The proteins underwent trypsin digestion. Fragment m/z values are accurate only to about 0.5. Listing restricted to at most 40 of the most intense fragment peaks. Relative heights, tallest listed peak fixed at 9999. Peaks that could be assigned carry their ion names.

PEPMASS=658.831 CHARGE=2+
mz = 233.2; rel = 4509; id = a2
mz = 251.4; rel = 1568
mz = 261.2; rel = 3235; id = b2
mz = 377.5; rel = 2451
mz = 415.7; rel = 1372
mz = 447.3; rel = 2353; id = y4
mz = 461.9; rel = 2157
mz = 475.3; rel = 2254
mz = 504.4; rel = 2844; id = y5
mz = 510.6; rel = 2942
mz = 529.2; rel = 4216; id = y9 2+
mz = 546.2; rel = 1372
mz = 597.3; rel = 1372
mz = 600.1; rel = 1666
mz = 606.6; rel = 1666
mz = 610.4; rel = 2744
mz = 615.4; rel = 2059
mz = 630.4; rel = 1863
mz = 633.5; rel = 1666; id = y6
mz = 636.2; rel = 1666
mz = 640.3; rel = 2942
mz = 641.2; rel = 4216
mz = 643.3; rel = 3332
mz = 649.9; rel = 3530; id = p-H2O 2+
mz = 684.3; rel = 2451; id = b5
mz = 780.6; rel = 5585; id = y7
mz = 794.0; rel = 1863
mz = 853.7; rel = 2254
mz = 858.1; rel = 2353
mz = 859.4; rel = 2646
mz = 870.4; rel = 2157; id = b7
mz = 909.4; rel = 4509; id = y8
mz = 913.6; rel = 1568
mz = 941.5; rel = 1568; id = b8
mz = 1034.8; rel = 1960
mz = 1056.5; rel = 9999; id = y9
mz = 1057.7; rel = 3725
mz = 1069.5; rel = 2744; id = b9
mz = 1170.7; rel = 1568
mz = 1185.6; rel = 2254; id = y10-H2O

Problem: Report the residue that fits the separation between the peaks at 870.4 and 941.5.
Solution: The gap is 71.1, which matches alanine (A), residue mass 71.0.

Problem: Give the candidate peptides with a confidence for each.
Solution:
  IFFEFEGAQTK (99%)

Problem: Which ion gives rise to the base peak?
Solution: Ion y9 is the peak at m/z 1056.5: the last 9 residues (FEFEGAQTK), charge 1+.

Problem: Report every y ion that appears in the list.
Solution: y4, y5, y6, y7, y8 and y9.